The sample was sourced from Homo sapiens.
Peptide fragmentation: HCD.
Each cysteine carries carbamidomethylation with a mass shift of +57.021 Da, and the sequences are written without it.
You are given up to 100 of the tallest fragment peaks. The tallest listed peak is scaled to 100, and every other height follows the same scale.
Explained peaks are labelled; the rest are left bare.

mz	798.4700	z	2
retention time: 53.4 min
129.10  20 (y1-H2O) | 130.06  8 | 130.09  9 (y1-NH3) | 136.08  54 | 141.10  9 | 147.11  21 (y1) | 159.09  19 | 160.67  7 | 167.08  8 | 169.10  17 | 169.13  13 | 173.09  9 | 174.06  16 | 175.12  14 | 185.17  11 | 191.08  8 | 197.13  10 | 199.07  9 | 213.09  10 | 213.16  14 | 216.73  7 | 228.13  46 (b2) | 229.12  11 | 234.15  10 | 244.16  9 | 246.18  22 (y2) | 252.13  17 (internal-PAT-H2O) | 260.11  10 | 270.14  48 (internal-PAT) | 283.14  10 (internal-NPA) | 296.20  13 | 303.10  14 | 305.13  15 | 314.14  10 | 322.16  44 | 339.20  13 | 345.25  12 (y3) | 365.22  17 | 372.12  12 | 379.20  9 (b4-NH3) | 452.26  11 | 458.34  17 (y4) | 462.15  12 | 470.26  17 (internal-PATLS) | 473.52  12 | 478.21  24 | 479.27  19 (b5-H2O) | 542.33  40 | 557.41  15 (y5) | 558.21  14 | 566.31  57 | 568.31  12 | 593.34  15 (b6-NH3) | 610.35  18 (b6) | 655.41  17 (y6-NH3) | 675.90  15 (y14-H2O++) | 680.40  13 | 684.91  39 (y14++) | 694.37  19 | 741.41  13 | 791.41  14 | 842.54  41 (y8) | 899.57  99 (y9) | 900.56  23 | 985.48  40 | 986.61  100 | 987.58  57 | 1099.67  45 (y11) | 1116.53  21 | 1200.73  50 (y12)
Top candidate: LNPATLSGGIDVLVVK
Probability: 0.99
Chemical formula: C72H126N18O22
Monoisotopic mass: 1594.9294 Da
Mass error: -2.5 ppm
Protein: Phosphatidate phosphatase LPIN3 (LPIN3, Q9BQK8)
Residues: 22-37
Species: Homo sapiens
Order taken from the database: L1-N2, P3-A4, G9-D11